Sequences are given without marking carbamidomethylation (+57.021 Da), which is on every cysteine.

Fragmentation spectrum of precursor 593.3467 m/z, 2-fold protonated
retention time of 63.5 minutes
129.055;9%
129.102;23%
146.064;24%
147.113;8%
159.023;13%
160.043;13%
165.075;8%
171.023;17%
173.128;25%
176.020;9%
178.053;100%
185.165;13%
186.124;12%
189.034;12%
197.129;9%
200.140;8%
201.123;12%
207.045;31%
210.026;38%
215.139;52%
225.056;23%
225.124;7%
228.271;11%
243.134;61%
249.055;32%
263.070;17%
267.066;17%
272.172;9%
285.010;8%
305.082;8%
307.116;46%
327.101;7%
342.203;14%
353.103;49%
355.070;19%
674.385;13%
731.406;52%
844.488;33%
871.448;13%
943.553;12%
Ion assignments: y1 = 147.113 | y6 = 674.385 | y7 = 731.406 | y8 = 844.488 | y9 = 943.553 | b2 = 243.134 | b3 = 342.203 | y1-H2O = 129.102 | b2-H2O = 225.124 | a2 = 215.139
Peptide: ELVIGGTLQQK
ID confidence: 99%
Close rivals: nothing close
PTMs: none | Theoretical neutral mass: 1184.6765 Da | Share of listed intensity explained: 31% | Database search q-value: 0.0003

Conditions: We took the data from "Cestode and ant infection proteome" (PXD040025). Taxonomy: Temnothorax nylanderi. The protein sample was treated with trypsin for digestion. Tandem mass spectra were obtained on Q Exactive HF by means of HCD fragmentation.